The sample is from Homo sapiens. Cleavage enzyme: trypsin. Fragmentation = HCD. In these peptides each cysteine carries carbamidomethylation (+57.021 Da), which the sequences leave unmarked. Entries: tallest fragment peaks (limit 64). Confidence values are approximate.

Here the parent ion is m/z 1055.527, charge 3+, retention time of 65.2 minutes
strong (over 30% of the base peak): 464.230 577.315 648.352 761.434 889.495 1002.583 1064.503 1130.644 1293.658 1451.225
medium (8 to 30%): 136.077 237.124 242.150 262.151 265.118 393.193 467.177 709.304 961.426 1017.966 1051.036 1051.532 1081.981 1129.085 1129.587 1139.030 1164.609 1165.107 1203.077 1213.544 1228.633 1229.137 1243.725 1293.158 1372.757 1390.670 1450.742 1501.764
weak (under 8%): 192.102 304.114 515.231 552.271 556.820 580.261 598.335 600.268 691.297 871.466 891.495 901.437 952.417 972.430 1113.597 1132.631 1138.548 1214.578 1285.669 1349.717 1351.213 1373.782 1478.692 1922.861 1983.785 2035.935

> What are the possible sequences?
YTSDLEQARPQTSGEEELQLQLALAMSR
Estimated probability: 99%

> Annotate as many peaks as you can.
immonium Y at 136.077 | a2 at 237.124 | int(LQ) at 242.150 | y2 at 262.151 | b2 at 265.118 | int(TSD) at 304.114 | y3 at 393.193 | y4 at 464.230 | b4 at 467.177 | a5 at 552.271 | y10-H2O++ at 556.820 | y5 at 577.315 | b5 at 580.261 | int(PQTSGE) at 600.268 | y6 at 648.352 | b6-H2O at 691.297 | b6 at 709.304 | y7 at 761.434 | y8 at 889.495 | b17-H2O++ at 952.417 | b17++ at 961.426 | y9 at 1002.583 | b18++ at 1017.966 | y19++ at 1051.036 | y19++ M+1 at 1051.532 | b9 at 1064.503 | y10-NH3 at 1113.597 | y20++ at 1129.085 | y20++ M+1 at 1129.587 | y10 at 1130.644 | b20++ at 1138.548 | y21++ at 1164.609 | y21++ M+1 at 1165.107 | y22++ at 1228.633 | y11 at 1243.725 | y23++ at 1293.158 | y23++ M+1 at 1293.658 | y12 at 1372.757 | b12 at 1390.670 | y26++ at 1450.742

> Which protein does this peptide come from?
Epsin-3 (EPN3, Q9H201), residues 195 to 222.

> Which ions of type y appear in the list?
y2, y3, y4, y5, y6, y7, y8, y9, y10, y11, y12, y19, y20, y21, y22, y23 and y26.

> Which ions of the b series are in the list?
b2, b4, b5, b6, b9, b12, b17, b18 and b20.

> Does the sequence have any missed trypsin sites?
No missed cleavages.